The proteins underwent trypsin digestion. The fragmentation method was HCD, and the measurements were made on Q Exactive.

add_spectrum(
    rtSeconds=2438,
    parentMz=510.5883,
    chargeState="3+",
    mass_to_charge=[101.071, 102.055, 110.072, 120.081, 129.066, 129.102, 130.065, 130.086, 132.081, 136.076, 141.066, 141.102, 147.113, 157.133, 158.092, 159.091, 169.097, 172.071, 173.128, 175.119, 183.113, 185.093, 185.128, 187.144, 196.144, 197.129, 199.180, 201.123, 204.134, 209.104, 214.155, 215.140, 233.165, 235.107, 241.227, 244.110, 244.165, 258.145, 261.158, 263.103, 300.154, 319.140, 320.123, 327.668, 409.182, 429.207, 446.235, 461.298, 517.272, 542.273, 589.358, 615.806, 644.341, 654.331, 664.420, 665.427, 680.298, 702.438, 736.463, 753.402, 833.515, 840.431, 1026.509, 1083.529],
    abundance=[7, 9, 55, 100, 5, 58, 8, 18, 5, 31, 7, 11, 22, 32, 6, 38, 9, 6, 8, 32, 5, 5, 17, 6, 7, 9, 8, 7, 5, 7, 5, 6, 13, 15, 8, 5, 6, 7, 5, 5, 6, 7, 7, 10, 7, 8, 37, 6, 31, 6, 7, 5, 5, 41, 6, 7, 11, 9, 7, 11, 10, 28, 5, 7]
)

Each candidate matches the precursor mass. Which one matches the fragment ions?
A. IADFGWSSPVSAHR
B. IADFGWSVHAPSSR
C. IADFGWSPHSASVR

Option B.

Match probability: 0.99
What each peak is: 110.072 imm(H), 120.081 imm(F), 141.102 int. AP-CO, 157.133 a2, 158.092 y1-NH3, 159.091 imm(W), 169.097 int. AP, 175.119 y1, 185.093 int. PS, 185.128 b2, 209.104 int. HA, 235.107 int. DF-CO, 244.110 int. GW, 263.103 int. DF, 300.154 b3, 320.123 int. DFG, 327.668 y6^2+, 429.207 b4-H2O, 446.235 y4, 517.272 y5, 542.273 y10^2+, 615.806 y11^2+, 654.331 y6, 753.402 y7, 840.431 y8, 1026.509 y9, 1083.529 y10